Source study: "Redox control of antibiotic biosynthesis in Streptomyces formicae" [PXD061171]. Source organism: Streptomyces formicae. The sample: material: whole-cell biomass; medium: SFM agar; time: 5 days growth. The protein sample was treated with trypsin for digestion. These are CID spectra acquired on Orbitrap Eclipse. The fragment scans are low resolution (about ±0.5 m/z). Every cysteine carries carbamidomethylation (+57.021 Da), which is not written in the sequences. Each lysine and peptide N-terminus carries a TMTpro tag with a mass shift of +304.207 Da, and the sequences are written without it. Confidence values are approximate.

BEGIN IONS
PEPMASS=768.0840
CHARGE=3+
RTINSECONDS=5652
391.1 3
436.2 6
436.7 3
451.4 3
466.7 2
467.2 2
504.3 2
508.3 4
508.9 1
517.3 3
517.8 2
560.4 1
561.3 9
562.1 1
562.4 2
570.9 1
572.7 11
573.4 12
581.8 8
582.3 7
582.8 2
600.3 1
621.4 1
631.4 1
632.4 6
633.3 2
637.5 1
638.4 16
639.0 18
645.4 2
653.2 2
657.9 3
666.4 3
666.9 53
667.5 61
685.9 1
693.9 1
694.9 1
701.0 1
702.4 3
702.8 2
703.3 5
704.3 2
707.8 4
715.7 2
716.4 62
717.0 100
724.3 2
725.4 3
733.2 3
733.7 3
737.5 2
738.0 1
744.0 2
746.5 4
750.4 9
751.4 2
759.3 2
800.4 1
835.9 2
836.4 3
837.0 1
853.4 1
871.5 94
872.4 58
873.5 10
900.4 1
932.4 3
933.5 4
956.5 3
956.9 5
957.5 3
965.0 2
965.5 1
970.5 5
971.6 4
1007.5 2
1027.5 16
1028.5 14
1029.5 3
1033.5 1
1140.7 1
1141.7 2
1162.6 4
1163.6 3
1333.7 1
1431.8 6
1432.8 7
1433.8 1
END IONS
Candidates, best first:
#1 AALADWTELGVPAAAGITDR 0.99
Calculated mass: 2301.2290 Da
Error: +0.5 ppm
Share of listed intensity explained: 50%
Taxon: Streptomyces formicae
Observed mass: 2301.230 Da
Order not fixed by the main ion series: A1-D5, T7-E8, P12-A13, G16-I17, T18-R20
Peak assignments: y3 at 391.1, y9++ at 436.2, y5 at 561.3, y6 at 632.4, y6 isotope at 633.3, b9++ at 638.4, b10-H2O++ at 657.9, b10++ at 666.9, y7 at 703.3, y7 isotope at 704.3, b11++ at 716.4, b5 at 746.5, y9 at 871.5, y9 isotope at 872.4, b6 at 932.4, b17++ at 956.5, y10 at 970.5, y11 at 1027.5, y12 at 1140.7, b8 at 1162.6, b8 isotope at 1163.6, b11 at 1431.8, b11 isotope at 1432.8